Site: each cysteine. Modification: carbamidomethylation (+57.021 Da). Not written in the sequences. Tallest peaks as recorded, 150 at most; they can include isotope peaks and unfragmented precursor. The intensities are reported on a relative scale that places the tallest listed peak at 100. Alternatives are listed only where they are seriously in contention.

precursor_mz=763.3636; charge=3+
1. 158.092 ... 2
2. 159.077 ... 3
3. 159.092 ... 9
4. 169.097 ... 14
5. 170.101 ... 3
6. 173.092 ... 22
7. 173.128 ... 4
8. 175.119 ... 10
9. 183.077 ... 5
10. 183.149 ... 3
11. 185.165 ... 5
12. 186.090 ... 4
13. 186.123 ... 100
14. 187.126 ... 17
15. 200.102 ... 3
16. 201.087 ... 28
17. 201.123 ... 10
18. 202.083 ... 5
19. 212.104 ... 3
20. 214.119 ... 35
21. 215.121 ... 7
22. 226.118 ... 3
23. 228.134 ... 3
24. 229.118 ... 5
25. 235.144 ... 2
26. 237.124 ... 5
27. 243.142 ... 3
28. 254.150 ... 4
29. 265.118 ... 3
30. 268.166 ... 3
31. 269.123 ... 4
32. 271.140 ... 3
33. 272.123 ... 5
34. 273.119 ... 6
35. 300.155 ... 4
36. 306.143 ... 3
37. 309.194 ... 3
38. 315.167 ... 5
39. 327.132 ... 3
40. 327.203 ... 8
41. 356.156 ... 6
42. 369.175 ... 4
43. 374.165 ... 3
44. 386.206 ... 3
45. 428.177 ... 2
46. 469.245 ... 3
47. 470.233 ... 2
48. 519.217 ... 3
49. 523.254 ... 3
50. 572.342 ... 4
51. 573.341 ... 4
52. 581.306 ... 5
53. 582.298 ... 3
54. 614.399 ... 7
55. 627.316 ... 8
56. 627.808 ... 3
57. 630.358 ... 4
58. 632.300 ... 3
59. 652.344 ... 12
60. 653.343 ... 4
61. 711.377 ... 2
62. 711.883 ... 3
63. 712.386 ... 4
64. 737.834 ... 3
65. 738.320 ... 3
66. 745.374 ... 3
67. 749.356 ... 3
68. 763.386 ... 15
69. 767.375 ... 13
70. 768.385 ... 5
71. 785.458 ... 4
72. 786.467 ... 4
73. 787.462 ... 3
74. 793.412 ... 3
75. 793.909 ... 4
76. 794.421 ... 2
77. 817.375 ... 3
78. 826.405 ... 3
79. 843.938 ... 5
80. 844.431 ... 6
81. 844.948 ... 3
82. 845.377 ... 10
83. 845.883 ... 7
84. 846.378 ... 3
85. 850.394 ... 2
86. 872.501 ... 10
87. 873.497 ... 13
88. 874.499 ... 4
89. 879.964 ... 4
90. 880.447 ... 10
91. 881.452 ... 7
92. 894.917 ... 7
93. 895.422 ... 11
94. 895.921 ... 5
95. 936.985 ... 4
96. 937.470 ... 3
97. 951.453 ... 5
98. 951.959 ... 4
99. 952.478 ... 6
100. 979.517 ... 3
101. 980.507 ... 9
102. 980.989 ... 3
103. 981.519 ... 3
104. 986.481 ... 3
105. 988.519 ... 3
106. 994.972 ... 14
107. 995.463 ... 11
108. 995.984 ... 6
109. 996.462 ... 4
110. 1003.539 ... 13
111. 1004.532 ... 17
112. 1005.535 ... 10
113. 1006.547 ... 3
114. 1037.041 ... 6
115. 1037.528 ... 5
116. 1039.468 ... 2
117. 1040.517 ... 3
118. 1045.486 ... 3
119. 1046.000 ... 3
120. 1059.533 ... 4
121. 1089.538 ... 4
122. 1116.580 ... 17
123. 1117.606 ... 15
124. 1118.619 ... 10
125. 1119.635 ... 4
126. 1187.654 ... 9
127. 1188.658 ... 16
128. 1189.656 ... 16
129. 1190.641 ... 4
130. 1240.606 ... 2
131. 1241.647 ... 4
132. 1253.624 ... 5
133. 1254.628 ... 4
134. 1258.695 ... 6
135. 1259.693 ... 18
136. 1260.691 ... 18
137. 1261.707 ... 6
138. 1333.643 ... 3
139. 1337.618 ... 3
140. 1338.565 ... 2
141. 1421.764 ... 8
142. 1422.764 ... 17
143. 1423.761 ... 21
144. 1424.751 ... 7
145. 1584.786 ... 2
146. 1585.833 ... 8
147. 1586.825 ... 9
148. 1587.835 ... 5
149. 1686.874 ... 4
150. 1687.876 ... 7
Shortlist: {"EAVSLVTNPDTCVIDASTAFR plus a sodium ion in place of a proton (+21.982 Da), site not determined": "90%"}
Protein match: N-acetyl-gamma-glutamyl-phosphate reductase (argC1, Q1LS42)
Position in protein: 85-105
Observed mass: 2287.069 Da
Peak assignments: 175.119 -> y1, 581.306 -> y5, 652.344 -> y6, 767.375 -> y7, 880.447 -> y8, 979.517 -> y9, 1240.606 -> y11, 737.834 -> y13^2, 845.377 -> y15^2, 894.917 -> y16^2, 951.453 -> y17^2, 994.972 -> y18^2, 201.087 -> b2, 300.155 -> b3, 158.092 -> y1-17, 749.356 -> y7-18, 183.077 -> b2-18, 369.175 -> b4-18, 173.092 -> a2, 653.343 -> y6+i, 768.385 -> y7+i, 845.883 -> y15^2+i, 846.378 -> y15^2+2i, 881.452 -> y8+i, 895.422 -> y16^2+i, 895.921 -> y16^2+2i, 951.959 -> y17^2+i

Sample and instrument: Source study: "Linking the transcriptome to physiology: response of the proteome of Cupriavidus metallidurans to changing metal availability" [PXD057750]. Organism: Cupriavidus metallidurans CH34. Experimental condition: medium: Tris-buffered mineral salt medium with sodium gluconate. For digestion, trypsin was used. Measured on Orbitrap Exploris 480 (HCD).